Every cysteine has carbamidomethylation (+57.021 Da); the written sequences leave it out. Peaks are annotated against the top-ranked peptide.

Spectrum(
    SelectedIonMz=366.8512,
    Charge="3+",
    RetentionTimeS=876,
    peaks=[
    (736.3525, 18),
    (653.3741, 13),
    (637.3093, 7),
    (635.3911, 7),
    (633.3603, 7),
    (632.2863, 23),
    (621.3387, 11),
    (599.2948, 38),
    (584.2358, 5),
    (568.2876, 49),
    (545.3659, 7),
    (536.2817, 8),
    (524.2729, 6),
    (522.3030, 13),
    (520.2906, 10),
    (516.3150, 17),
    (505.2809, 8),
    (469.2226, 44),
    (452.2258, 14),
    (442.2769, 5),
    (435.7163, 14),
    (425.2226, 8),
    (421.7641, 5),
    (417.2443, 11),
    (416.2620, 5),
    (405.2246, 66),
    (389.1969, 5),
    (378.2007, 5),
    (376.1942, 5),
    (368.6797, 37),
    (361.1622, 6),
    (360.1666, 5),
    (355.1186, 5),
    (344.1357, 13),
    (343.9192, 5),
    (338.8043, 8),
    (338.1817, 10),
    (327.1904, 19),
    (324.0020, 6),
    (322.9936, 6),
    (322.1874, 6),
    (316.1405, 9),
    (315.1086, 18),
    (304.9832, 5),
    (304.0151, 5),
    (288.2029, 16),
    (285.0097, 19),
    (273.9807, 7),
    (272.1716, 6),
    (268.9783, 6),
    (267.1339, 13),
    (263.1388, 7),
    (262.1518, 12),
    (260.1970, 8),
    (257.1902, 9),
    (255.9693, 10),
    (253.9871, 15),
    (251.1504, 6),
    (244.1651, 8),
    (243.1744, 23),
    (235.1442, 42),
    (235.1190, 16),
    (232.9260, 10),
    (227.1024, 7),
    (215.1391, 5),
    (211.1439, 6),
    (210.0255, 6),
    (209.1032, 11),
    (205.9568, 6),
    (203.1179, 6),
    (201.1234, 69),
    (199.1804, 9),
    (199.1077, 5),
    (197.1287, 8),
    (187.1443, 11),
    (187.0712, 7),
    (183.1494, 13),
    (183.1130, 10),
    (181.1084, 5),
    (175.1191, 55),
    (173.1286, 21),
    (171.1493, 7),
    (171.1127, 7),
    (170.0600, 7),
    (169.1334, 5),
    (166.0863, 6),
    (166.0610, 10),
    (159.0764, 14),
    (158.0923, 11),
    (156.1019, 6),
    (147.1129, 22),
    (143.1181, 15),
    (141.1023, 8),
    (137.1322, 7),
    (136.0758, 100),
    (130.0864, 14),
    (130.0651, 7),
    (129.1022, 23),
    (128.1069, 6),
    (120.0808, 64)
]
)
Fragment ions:
201.1234 a(2)
175.1191 y(1)
327.1904 y(5)^2
516.3150 y(4)
288.2029 y(2)
435.7163 y(7)^2
653.3741 y(5)
417.2443 y(3)
158.0923 y(1)-17
Possible peptides:
1. DLGCHVELR (99%)
Modifications: only the fixed ones
Elemental formula: C45H75N15O15S
Calculated monoisotopic mass: 1097.5288 Da
Mass error: +2.7 ppm
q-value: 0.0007
Protein match: Armadillo repeat-containing protein 6 (ARMC6, Q6NXE6)
Location: 481-489
Neutral mass: 1097.532 Da
Residues whose order the peaks leave open: D1-L2, G3-C4

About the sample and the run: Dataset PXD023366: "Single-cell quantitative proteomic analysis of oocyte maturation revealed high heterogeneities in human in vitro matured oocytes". Derived from Homo sapiens. Digest: trypsin. Run on Q Exactive HF, fragmented with HCD.